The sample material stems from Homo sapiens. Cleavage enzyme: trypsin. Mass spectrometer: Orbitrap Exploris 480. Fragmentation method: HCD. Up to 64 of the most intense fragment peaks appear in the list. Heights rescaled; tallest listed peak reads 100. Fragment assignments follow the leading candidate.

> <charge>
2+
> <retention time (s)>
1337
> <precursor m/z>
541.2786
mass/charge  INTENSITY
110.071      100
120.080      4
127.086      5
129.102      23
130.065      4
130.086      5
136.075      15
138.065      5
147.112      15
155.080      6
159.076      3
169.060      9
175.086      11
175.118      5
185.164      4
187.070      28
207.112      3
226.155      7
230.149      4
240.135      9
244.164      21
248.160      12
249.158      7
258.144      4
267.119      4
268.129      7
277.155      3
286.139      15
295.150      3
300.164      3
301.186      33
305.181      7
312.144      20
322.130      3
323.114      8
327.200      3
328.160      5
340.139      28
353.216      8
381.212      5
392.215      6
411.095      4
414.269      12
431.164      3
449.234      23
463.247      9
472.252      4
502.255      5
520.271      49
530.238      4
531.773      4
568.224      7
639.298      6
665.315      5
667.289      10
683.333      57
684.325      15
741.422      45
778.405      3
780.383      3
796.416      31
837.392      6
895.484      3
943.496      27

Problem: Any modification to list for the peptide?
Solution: Nope.

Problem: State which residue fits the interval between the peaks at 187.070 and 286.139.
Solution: A gap of 99.069 fits valine (V), residue mass 99.068.

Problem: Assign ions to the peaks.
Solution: 147.112: y1 +K, 248.160: y2 +T, 305.181: y3 +G, 392.215: y4 +S, 449.234: y5 +G, 520.271: y6 +A, 683.333: y7 +Y, 796.416: y8 +L, 895.484: y9 +V, 187.070: b2 +EG, 286.139: b3 +V, 129.102: y1-H2O, 130.086: y1-NH3, 230.149: y2-H2O, 502.255: y6-H2O, 778.405: y8-H2O, 169.060: b2-H2O, 268.129: b3-H2O, 381.212: b4-H2O, 159.076: a2, 258.144: a3, 136.075: Y immonium

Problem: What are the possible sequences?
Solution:
#1 EGVLYAGSGTK | near certain, 99%

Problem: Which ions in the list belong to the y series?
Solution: y1, y2, y3, y4, y5, y6, y7, y8 and y9.

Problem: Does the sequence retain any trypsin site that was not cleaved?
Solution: Count: 0.